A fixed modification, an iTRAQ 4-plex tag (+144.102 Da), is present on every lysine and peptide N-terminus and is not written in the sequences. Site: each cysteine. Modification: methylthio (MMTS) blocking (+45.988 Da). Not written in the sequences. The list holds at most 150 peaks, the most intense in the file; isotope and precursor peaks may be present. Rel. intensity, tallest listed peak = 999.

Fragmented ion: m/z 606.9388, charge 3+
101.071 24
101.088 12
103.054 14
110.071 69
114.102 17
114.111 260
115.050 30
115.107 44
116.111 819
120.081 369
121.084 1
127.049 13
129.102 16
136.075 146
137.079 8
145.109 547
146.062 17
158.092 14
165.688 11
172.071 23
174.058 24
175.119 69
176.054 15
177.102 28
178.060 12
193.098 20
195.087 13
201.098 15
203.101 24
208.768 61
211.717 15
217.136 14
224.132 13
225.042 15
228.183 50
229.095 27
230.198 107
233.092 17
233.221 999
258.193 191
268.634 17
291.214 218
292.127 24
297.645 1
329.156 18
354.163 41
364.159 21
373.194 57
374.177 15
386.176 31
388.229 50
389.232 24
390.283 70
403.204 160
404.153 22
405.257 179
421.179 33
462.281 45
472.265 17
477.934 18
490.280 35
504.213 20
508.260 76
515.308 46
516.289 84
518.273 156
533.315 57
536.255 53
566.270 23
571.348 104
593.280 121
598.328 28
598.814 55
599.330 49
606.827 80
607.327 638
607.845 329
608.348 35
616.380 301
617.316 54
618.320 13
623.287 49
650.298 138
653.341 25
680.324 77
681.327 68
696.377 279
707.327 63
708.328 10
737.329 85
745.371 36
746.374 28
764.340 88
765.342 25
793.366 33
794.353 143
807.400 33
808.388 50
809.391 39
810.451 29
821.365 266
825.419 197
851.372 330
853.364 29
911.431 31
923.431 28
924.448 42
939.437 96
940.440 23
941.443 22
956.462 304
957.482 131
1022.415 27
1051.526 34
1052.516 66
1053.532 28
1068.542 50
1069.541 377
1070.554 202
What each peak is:
175.119,y1
403.204,y5
566.270,y6
623.287,y7
680.324,y8
737.329,y9
794.353,y10
851.372,y11
373.194,b4
536.255,b5
593.280,b6
650.298,b7
707.327,b8
764.340,b9
821.365,b10
158.092,y1-NH3
329.156,y4-NH3
386.176,y5-NH3
508.260,a5
793.366,a10
172.071,internal-GGG
229.095,internal-GGGG
120.081,imm. F
136.075,imm. Y
145.109,whole tag
114.102,reporter
114.111,reporter
115.107,reporter
116.111,reporter
121.084,imm. F+i
137.079,imm. Y+i
681.327,y8+i
708.328,b8+i
765.342,b9+i
Proposed peptide: GGGGYGGGGGFGGGGGYGGGGR
Posterior probability: 99%
Modified residues: only the fixed ones
Molecular formula: C73[13C]3H107N26[15N]O26
Calculated monoisotopic mass: 1817.7952 Da
Mass error: -0.3 ppm
Explained intensity: 38%
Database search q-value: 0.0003
Source protein: RRM domain-containing protein (TRITD_3Av1G241510, A0A9R0VS42)
Residues: 133-154
Protein's organism: Triticum turgidum
Neutral mass: 1817.795 Da
Stretches of unproven order: G1-G4
Probable second peptide in the scan: LMEYQNK, 2+, precursor 607.33. Ions: y1 291.214, b2 389.232, y2 405.257, b3 518.273, y3 533.315, y4 696.377, y5 825.419, y6 956.462

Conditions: Species in the dataset: Triticum aestivum and Triticum turgidum subsp. durum. Recorded for this sample: material: wholemeal flour (grain); extract: total extractable protein (50% 1-propanol, Tris-HCl, DTT), tryptic peptides; itraq mix: control cultivar (114, 116) and ATI-silenced line (115, 117). Digested with trypsin. What were the spectra measured on? Q Exactive HF.